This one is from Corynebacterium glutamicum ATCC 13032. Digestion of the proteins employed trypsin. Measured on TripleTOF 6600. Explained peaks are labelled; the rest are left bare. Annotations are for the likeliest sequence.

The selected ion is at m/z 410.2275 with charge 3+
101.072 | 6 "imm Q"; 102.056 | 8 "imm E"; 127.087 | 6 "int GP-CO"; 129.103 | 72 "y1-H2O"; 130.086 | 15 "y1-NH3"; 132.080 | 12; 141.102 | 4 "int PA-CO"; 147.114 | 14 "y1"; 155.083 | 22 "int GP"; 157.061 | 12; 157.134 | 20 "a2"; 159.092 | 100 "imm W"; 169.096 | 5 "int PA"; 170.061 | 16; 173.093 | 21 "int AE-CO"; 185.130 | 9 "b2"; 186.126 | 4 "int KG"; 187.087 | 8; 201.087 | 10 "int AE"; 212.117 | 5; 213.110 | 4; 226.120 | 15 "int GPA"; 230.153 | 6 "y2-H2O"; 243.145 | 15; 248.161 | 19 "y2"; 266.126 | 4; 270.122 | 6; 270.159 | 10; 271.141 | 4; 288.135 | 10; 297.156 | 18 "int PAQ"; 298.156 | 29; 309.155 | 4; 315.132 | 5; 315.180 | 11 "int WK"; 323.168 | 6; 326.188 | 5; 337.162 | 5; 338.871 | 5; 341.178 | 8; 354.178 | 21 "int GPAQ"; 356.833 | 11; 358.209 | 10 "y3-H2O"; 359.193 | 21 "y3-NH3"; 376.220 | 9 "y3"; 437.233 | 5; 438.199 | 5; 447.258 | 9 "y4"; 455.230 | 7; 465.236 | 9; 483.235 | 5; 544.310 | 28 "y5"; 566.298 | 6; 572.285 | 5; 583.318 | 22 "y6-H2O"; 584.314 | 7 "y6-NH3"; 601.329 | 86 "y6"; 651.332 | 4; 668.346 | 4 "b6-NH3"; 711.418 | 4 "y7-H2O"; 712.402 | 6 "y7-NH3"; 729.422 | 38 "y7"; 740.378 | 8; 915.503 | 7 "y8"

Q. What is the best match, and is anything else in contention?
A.
#1 IAEWKGPAQTK	high

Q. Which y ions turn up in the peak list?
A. y1, y2, y3, y4, y5, y6, y7 and y8.

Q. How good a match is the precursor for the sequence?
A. The theoretical value, m/z 410.2277, yields a relative error of -0.4 ppm.